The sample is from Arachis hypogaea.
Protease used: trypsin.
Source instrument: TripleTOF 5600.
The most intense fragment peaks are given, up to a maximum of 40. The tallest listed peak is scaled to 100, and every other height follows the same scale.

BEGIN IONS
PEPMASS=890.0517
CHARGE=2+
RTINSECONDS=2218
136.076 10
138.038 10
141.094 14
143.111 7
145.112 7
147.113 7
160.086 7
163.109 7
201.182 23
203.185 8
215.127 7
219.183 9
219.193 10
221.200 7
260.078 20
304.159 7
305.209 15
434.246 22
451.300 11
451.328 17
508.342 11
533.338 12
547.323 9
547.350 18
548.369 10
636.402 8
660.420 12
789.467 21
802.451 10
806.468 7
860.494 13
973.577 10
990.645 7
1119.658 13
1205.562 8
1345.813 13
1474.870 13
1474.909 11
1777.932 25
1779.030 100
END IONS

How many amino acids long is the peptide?
11 residues long.

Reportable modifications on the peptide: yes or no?
Yes, it bears an iTRAQ 8-plex tag on the N-terminus and an iTRAQ 8-plex tag on K11.

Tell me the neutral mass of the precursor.
1778.089 Da; that is (m/z − 1.00728) times 2.

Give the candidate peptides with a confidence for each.
* [iTRAQ8plex]-ELIEALGLQGK[iTRAQ8plex] [99%]

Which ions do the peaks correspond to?
508.34 = y_2, 636.40 = y_3, 1119.66 = y_8, 1345.81 = y_10, 434.25 = b_1, 660.42 = b_3, 789.47 = b_4, 860.49 = b_5, 973.58 = b_6, 305.21 = tag ion